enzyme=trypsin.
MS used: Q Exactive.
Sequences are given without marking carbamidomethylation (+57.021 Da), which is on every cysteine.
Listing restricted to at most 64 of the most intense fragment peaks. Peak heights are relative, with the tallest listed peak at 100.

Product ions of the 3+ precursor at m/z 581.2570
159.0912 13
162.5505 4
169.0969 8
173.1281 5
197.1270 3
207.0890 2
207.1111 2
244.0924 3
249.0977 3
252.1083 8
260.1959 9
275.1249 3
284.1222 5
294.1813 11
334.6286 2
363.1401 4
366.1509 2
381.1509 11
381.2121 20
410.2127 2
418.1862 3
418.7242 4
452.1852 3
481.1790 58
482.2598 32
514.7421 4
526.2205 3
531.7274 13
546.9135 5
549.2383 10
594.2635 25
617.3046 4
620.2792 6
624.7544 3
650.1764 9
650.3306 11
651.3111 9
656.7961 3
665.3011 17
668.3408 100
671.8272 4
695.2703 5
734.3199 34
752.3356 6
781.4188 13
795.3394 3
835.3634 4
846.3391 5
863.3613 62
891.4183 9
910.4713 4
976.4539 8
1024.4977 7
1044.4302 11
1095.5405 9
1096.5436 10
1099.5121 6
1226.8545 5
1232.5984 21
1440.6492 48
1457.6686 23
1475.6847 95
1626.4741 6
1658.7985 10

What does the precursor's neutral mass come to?
1740.749 Da, where the mass equals 3 times (m/z − 1.00728).

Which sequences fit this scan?
S[+79.9663]VDQHANEIWTSFK
P(correct): 99%

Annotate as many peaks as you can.
y(2)+ +FK (294.1813), y(3)+ +S (381.2121), y(4)+ +T (482.2598), y(5)+ +W (668.3408), y(6)+ +I (781.4188), y(7)+ +E (910.4713), y(8)+ +N (1024.4977), y(9)+ +A (1095.5405), y(10)+ +H (1232.5984), y(12)+ +DQ (1475.6847), b(8)++ (481.1790), y(5)-H2O+ (650.3306), y(5)-NH3+ (651.3111), y(11)-H2O++ (671.8272), y(12)-H2O+ (1457.6686), b(2)-H3PO4+ (169.0969), b(3)-H3PO4+ (284.1222), b(5)-H3PO4+ (549.2383), b(5)-H3PO4++ (275.1249), b(6)-H3PO4+ (620.2792), b(7)-H3PO4+ (734.3199), b(8)-H3PO4+ (863.3613), b(9)-H3PO4+ (976.4539), int. DQ (244.0924), int. DQH (381.1509), int. DQHA (452.1852), imm(W) (159.0912), y(9)+ isotope (1096.5436)

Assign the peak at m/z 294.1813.
m/z 294.1813 represents y(2)+, namely the last 2 residues (FK), charge 1+.

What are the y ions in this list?
y2, y3, y4, y5, y6, y7, y8, y9, y10 and y12.

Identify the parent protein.
Protein IWS1 homolog A-like (LOC113058545, A0A6P6LFL3, Carassius auratus), residues 364 to 377.